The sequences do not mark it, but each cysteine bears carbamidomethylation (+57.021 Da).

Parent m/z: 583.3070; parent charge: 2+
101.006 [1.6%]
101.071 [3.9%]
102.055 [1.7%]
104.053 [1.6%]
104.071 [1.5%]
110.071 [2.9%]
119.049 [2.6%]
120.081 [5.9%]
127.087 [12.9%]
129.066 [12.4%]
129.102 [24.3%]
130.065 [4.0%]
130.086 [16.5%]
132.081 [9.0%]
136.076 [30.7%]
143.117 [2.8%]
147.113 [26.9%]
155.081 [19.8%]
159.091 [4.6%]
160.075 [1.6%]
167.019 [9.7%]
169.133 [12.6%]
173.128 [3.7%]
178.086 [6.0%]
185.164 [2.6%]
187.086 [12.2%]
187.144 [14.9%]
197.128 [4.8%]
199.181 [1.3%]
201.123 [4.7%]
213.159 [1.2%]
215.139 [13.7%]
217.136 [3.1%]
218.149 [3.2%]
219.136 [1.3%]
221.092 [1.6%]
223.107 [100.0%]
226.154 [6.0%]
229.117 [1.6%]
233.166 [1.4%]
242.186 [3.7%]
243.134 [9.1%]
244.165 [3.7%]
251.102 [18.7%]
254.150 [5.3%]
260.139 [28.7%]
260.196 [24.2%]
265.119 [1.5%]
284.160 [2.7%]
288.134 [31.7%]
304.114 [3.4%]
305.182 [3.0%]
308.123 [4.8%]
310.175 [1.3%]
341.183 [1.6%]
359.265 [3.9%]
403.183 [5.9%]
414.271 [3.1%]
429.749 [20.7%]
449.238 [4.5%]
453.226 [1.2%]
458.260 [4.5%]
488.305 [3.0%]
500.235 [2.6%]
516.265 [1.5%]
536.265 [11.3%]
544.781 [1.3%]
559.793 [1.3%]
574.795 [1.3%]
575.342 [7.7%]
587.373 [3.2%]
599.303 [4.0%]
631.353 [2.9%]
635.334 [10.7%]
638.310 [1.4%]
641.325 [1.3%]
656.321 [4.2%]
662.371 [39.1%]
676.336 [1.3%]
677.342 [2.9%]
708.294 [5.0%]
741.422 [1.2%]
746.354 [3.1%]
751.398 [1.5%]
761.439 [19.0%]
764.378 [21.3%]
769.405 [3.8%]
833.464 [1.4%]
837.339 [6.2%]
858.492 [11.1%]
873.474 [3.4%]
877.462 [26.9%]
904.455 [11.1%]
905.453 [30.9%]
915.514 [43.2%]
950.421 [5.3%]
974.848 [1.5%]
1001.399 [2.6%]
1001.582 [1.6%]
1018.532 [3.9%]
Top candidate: SYGPVSSEVIK
Estimated confidence: 0.99
Calculated monoisotopic mass: 1164.6027 Da | Error: -2.7 ppm | Matched intensity: 56% | Bond coverage: 9 of 10 | Protein's organism: Homo sapiens | Order taken from the database: S1-Y2
Peak labels: 223.107 a2; 915.514 y9; 662.371 y6; 136.076 imm Y; 147.113 y1; 129.102 y1-H2O; 260.196 y2; 429.749 y8^2; 155.081 int GP; 761.439 y7; 251.102 b2; 130.086 y1-NH3; 127.087 int GP-CO; 169.133 int PV-CO; 858.492 y8; 575.342 y5; 403.183 int VSSE; 254.150 int GPV; 308.123 b3; 197.128 int PV; 201.123 int EV-CO; 458.260 y9^2; 599.303 int PVSSEV; 359.265 y3; 242.186 y2-H2O; 304.114 int SSE; 488.305 y4; 284.160 int PVS; 185.164 int VI-CO; 500.235 int PVSSE; 102.055 imm E; 221.092 int YG; 229.117 int EV; 341.183 int GPVS; 574.795 prec-NH3^2; 213.159 int VI

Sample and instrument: The analysed material came from Homo sapiens. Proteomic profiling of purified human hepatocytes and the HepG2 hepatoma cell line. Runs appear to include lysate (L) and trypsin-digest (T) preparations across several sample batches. Recorded for this sample: method: Q Exactive, LC-MS/MS. Fragmentation by HCD.